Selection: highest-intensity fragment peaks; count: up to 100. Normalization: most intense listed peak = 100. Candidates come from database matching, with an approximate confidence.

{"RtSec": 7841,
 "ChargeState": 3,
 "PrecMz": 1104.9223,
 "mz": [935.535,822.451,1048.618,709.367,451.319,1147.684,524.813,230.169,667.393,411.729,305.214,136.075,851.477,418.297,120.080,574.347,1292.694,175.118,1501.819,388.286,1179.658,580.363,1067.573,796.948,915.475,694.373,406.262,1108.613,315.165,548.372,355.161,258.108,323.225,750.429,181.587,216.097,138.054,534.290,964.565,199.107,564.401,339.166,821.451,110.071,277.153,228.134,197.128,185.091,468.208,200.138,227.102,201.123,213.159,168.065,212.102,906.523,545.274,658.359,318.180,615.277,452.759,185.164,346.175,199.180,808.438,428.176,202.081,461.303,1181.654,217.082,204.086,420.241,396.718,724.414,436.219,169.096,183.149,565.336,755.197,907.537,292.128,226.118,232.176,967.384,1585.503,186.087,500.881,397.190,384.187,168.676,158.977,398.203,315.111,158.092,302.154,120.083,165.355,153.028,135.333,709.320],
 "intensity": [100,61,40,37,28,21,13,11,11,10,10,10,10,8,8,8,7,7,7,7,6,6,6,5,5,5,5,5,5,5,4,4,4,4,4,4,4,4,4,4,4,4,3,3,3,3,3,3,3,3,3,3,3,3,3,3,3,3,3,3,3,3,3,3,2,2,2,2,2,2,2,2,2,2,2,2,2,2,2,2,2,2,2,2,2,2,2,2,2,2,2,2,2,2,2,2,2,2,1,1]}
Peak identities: 451.319 = y1, 580.363 = y2, 667.393 = y3, 915.475 = y5, 406.262 = b1, 709.367 = b4, 822.451 = b5, 935.535 = b6, 1048.618 = b7, 1147.684 = b8, 750.429 = y4-CH4SO, 851.477 = y5-CH4SO, 964.565 = y6-CH4SO, 1108.613 = y8-CH4SO, 1179.658 = y9-CH4SO, 907.537 = a6, 158.092 = int NA-CO, 185.164 = int LV-CO, 186.087 = int NA, 200.138 = int NL-CO, 201.123 = int SL, 202.081 = int SN, 213.159 = int LV, 216.097 = int AGS, 217.082 = int SE, 228.134 = int NL, 277.153 = int LY, 315.165 = int SNL, 136.075 = imm Y, 305.214 = tag ion
ID: [TMTpro]-TTSDLLLVMSNLYSLNAGSLTM[Oxidation]SEK[TMTpro]
Match confidence: 90%
Modifications: a TMTpro tag on the N-terminus, oxidation on M22 and a TMTpro tag on K25
Formula: C131[13C]14H244N30[15N]4O48S2
Monoisotopic mass: 3311.7490 Da
Intensity explained: 61%
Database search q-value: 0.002
Residues whose order the peaks leave open: T2-D4, M9-L20, T21-M22

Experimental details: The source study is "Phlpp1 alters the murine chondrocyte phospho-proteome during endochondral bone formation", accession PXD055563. The biological material was derived from Mus musculus. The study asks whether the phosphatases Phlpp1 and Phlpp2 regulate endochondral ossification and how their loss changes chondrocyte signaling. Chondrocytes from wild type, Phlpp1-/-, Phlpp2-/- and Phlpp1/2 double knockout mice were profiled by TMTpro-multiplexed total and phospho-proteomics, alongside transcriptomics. The sample: material: chondrocytes; extract: total protein (unenriched); fraction: 09. enzyme=trypsin. Spectrometer: Orbitrap Fusion Lumos.